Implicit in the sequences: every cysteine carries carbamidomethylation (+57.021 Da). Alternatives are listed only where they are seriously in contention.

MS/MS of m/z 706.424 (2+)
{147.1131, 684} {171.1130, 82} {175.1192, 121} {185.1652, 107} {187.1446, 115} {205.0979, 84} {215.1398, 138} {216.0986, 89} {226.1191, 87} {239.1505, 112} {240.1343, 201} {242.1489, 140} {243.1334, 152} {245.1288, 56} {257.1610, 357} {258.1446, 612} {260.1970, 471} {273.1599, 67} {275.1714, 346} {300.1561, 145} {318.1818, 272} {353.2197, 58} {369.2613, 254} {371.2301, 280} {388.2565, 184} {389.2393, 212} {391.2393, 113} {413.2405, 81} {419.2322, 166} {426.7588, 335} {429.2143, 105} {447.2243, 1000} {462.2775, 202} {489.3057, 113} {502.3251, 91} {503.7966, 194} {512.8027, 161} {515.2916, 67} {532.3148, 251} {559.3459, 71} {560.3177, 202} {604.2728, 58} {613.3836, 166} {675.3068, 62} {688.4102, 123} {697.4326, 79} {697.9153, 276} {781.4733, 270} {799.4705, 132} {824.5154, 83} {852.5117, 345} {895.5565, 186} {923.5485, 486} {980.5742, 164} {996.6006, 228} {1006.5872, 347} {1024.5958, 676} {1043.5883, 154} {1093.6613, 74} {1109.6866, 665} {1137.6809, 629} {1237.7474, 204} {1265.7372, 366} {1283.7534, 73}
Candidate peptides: {"VLRPFPAAATLQK": "secure, 99%"}
Formula: C66H110N18O16 | Theoretical neutral mass: 1410.8347 Da | Explained intensity: 68% | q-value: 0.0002 | Order taken from the database: V1-R3, P4-F5, P6-A7
Ions assigned:
| m/z | ion |
|---|---|
| 147.1131 | y1 |
| 185.1652 | a2 |
| 187.1446 | TL-CO internal |
| 215.1398 | TL internal |
| 240.1343 | PAA internal |
| 242.1489 | LQ internal |
| 245.1288 | PF internal |
| 257.1610 | y2-H2O |
| 258.1446 | y2-NH3 |
| 275.1714 | y2 |
| 369.2613 | b3 |
| 371.2301 | y3-NH3 |
| 388.2565 | y3 |
| 391.2393 | b7++ |
| 426.7588 | b8++ |
| 462.2775 | b9++ |
| 489.3057 | y4 |
| 503.7966 | b10-H2O++ |
| 512.8027 | b10++ |
| 613.3836 | b5 |
| 697.9153 | parent-NH3++ |
| 781.4733 | b7 |
| 799.4705 | y8 |
| 824.5154 | a8 |
| 852.5117 | b8 |
| 895.5565 | a9 |
| 923.5485 | b9 |
| 996.6006 | a10 |
| 1006.5872 | b10-H2O |
| 1024.5958 | b10 |
| 1043.5883 | y10 |
| 1109.6866 | a11 |
| 1137.6809 | b11 |
| 1237.7474 | a12 |
| 1265.7372 | b12 |

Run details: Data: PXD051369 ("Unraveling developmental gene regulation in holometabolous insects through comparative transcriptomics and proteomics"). Material from Bombyx mori was analysed. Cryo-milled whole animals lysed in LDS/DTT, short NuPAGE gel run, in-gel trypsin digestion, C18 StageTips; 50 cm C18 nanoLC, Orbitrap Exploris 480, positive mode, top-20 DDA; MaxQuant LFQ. Recorded for this sample: material: whole animal; time: egg, freshly laid (white); stage: egg. Proteolysis was carried out with trypsin. Instrument: Orbitrap Exploris 480, HCD.